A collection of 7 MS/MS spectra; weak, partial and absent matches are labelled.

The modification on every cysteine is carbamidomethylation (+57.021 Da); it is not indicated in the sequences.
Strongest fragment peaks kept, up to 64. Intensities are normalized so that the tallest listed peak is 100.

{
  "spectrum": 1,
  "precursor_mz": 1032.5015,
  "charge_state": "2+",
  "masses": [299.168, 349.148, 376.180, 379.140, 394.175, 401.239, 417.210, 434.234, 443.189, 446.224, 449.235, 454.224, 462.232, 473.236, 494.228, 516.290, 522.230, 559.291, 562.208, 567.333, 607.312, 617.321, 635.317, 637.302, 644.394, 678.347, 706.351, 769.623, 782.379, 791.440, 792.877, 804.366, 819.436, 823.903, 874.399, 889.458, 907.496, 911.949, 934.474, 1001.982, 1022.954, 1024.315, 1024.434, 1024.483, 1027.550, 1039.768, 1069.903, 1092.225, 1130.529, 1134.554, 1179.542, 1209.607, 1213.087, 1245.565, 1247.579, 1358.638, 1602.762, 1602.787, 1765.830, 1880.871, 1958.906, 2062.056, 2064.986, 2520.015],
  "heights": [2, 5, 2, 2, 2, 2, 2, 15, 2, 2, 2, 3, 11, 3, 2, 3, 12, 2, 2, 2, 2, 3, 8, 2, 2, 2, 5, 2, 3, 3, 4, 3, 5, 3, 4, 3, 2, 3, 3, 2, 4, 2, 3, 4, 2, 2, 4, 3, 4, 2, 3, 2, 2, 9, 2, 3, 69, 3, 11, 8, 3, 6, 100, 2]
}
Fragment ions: 299.168 b4 | 349.148 int. GQY | 394.175 y3 | 462.232 b5 | 473.236 int. PFLN(deam) | 522.230 y4 | 559.291 b6 | 635.317 y5 | 706.351 b7 | 782.379 y6 | 791.440 a8 | 792.877 y13-H2O++ | 819.436 b8 | 874.399 y14-H2O++ | 934.474 b9 | 1130.529 y9 | 1245.565 y10 | 1358.638 y11 | 1602.762 y13 | 1765.830 y14
First choice: AIGGYPFLN(deam)GQYFIQCSK
Chance of being right: 0.99

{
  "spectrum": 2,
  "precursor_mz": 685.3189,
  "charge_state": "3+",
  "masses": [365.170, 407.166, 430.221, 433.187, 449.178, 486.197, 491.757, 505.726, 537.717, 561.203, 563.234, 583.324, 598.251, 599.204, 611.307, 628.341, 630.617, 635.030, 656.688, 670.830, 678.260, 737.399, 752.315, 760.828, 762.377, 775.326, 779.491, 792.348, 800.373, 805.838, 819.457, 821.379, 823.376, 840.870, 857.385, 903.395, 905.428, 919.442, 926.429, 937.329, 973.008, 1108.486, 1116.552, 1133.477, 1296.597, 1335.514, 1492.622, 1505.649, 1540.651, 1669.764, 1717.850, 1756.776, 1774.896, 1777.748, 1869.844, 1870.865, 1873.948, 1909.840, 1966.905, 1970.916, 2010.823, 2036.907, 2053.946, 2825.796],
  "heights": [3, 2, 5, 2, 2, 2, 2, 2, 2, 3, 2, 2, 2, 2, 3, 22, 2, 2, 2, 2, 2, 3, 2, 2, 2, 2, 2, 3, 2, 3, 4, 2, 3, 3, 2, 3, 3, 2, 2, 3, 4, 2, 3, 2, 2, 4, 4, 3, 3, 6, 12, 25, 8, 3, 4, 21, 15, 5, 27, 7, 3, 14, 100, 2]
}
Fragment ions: 407.166 y7++ | 670.830 y12++ | 926.429 y17-H2O++ | 1108.486 y10-H2O | 1505.649 b14-H2O | 1669.764 y15 | 1756.776 y16 | 1869.844 y17 | 1966.905 y18 | 2053.946 precursor
First choice: SPLSAEELTAIEDEGVLDK with a calcium ion in place of two protons (+37.947 Da); the site is not settled
Chance of being right: 0.20
Runners-up: SEFNEDQAACGKLCIRR [0.15]
Another sequence also explains some of the peaks.

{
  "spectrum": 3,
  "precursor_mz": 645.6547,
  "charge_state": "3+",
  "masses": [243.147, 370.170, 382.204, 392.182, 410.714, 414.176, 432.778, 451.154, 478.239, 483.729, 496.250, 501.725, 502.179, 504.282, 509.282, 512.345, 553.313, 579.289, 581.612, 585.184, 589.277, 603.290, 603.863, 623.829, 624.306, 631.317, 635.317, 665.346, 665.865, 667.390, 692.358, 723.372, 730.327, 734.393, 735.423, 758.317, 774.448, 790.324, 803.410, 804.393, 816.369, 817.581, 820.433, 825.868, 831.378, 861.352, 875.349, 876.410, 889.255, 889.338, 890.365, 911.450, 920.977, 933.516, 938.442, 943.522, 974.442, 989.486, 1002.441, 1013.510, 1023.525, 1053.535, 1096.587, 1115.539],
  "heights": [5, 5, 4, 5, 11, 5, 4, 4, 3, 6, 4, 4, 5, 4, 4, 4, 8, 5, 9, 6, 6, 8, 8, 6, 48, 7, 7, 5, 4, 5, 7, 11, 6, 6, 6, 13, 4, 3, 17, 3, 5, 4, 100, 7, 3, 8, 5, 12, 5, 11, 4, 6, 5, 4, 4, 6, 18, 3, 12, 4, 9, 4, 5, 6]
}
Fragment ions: 410.714 y8++ | 478.239 y4-H2O | 496.250 y4 | 624.306 y6 | 723.372 y7 | 758.317 b6 | 803.410 y8-NH3 | 820.433 y8 | 911.450 y16++ | 933.516 y9 | 938.442 b8-CH4SO | 974.442 a8 | 1002.441 b8 | 1115.539 b9
First choice: LAM(ox)QEFMILPVGASSFR and a sodium ion in place of a proton (+21.982 Da), position not fixed by the fragments
Chance of being right: 0.40

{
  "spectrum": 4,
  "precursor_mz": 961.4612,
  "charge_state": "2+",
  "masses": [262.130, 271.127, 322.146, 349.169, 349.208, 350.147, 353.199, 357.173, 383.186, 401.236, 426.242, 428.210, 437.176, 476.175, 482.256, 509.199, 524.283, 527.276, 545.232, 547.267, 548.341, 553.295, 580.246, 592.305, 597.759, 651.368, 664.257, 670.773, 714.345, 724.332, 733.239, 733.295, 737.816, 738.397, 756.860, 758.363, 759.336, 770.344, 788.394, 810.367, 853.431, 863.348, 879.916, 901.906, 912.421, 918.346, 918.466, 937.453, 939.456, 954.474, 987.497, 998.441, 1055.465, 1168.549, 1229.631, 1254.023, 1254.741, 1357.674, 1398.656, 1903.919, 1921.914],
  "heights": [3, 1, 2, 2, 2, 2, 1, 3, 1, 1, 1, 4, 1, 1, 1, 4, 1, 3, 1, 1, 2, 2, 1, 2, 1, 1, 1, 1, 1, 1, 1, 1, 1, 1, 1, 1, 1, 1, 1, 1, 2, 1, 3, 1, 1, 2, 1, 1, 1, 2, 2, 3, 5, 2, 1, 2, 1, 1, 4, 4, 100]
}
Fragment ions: 349.208 y3 | 350.147 b2 | 437.176 b3 | 879.916 y15++ | 987.497 y9 | 1229.631 y11 | 1357.674 y12 | 1921.914 precursor
First choice: YWSQQIEESTTVVTTK plus a sodium ion in place of a proton (+21.982 Da), site not determined
Chance of being right: 0.40

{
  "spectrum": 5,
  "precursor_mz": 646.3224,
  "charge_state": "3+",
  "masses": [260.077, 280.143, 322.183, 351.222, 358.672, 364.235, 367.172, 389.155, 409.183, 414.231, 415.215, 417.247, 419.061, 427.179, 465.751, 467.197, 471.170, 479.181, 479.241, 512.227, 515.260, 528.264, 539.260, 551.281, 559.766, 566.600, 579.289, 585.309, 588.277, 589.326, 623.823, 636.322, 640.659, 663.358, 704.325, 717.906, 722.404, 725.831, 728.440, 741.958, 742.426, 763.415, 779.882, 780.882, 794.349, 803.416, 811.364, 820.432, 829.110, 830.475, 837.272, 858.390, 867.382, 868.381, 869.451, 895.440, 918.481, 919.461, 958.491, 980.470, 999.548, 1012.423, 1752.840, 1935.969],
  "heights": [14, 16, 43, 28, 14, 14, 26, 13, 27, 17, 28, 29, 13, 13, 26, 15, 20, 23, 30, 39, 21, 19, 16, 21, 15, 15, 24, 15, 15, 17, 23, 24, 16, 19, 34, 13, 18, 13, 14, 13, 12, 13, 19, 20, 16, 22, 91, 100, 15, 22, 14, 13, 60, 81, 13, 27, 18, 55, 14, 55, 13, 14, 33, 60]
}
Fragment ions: 409.183 int. HGVD | 417.247 y3 | 640.659 precursor-NH3+++ | 704.325 y6 | 763.415 b8 | 779.882 y14++ | 820.432 b9 | 867.382 y7 | 980.470 y8 | 1752.840 y16
First choice: ALGHGVDLGHIYGDN(deam)LER
Chance of being right: 0.90

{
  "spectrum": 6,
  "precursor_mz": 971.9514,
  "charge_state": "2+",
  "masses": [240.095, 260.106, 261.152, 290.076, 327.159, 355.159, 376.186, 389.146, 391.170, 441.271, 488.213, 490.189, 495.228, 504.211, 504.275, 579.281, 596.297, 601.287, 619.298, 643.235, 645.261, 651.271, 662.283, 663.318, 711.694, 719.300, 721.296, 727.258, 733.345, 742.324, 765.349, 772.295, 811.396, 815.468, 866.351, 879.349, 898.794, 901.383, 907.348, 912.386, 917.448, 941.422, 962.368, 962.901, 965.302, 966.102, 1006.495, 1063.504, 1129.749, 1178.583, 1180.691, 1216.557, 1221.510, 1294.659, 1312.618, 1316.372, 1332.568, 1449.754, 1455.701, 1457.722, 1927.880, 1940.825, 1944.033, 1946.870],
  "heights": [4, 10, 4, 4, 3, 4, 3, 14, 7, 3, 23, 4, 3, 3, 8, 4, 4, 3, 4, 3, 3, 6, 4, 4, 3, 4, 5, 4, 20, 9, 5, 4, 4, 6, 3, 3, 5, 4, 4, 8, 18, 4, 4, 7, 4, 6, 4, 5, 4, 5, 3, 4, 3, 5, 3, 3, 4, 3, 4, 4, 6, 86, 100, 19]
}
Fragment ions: 260.106 b2 | 389.146 b3 | 488.213 b4 | 504.275 y4 | 601.287 y5-H2O | 619.298 y5 | 651.271 b5 | 733.345 y6 | 912.386 b7 | 917.448 y8 | 1178.583 y10 | 1455.701 y12
First choice: MQEVYNFNAINN(deam)SEIR
Chance of being right: 0.85
Runners-up: MQEVYNFNAIN(deam)NSEIR [0.10]
The site of the modification is ambiguous.

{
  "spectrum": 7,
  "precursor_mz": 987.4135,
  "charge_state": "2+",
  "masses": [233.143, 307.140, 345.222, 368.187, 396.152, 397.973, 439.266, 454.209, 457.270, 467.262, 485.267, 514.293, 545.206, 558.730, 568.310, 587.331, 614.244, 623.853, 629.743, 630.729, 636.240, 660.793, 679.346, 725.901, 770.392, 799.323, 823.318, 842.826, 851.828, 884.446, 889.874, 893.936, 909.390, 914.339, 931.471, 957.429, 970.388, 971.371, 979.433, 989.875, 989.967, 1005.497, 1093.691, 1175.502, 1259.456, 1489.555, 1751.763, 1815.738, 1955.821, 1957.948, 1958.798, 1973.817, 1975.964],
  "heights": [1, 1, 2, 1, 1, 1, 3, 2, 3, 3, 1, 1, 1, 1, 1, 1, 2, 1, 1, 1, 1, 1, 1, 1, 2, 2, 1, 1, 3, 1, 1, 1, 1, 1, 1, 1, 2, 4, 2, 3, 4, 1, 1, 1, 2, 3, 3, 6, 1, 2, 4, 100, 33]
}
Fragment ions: 307.140 y2 | 368.187 b5-H2O | 454.209 y3 | 467.262 b6-H2O | 485.267 b6 | 568.310 b7-H2O | 614.244 y4 | 799.323 y6 | 823.318 y14++ | 842.826 y15-H2O++ | 851.828 y15++ | 914.339 y7 | 971.371 y8 | 1175.502 b12 | 1259.456 y10 | 1489.555 y12 | 1815.738 y16 | 1973.817 precursor
First choice: GTLGGVTECQGN(deam)GQCFCK
Chance of being right: 0.98

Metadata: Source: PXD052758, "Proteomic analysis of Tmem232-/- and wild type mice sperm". The sample analysed here came from Mus musculus. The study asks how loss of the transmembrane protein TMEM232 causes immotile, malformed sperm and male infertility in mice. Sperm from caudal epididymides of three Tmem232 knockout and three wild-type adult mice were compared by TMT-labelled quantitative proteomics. Proteolytic enzyme: trypsin. These spectra were measured on timsTOF Pro. Charge deconvolution was applied to those fragments whose charge was readable.